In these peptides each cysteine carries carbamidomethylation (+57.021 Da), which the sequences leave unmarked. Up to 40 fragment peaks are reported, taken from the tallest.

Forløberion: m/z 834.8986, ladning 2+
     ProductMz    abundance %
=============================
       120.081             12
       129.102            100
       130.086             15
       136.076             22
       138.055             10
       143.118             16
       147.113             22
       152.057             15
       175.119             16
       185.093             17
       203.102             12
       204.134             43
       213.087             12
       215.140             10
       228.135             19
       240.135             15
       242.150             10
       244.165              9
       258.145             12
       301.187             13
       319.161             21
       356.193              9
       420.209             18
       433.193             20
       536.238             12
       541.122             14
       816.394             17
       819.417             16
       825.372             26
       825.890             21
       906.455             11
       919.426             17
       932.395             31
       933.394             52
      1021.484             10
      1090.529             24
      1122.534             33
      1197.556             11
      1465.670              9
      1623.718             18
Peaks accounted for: 129.102 -> y(1)-H2O | 204.134 -> y(2) | 147.113 -> y(1) | 136.076 -> immonium Y | 825.890 -> precursor-H2O++ | 319.161 -> y(3) | 420.209 -> y(4) | 919.426 -> y(9) | 130.086 -> y(1)-NH3 | 240.135 -> b(2)-H2O | 120.081 -> immonium F | 258.145 -> b(2) | 536.238 -> b(4) | 1465.670 -> b(13)
Suggested sequence: KEYDTIGHSAFTN(deam)GK, probability 99%
PTMs: deamidation on N13; Molecular formula: C73H109N19O26; Mass error: +2.1 ppm; Matched intensity: 43%; Cleavages seen: 7 of 14; Source protein: DnaJ homolog subfamily B member 9 (Dnajb9, Q9QYI6); Position in protein: 84-98; Species: Mus musculus; Precursor neutral mass: 1667.783 Da

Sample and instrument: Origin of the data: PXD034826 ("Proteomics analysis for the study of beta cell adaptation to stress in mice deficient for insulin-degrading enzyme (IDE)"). Sample from Mus musculus. The sample: strain: NOD; material: pancreatic islets. Proteins were digested with trypsin. The mass spectrometer used for acquisition was timsTOF. Note that fragments of known charge are reported as if singly charged.